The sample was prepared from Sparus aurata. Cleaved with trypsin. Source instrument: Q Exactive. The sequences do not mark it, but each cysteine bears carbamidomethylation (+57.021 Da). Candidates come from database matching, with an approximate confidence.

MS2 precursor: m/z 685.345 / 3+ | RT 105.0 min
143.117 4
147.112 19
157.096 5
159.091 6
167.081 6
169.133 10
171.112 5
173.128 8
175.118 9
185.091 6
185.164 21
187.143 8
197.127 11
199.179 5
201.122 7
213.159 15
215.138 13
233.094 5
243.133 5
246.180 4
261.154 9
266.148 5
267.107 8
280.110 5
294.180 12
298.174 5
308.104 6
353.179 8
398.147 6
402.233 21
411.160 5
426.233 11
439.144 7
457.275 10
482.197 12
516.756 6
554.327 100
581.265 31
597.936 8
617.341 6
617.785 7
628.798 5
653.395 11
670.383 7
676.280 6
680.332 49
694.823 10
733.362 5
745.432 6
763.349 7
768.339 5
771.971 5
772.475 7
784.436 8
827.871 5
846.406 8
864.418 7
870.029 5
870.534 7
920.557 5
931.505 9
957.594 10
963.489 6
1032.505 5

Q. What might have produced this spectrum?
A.
- SGHEAVVPSVCFMVPPVNK (prob. 99%)

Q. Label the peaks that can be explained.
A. 147.112 y1; 261.154 y2; 457.275 y4; 554.327 y5; 653.395 y6; 784.436 y7; 931.505 y8; 411.160 b4; 482.197 b5; 581.265 b6; 680.332 b7; 864.418 b9; 963.489 b10; 846.406 b9-18; 143.117 AV-28 internal; 157.096 PS-28 internal; 167.081 PS-18 internal; 169.133 VP-28 internal; 171.112 AV internal; 185.091 PS internal; 197.127 VP internal; 267.107 HE internal; 280.110 CF-28 internal; 294.180 VPP internal; 308.104 CF internal; 439.144 CFM internal

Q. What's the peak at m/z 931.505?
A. It is y8 at m/z 931.505: the last 8 residues (FMVPPVNK), charge 1+.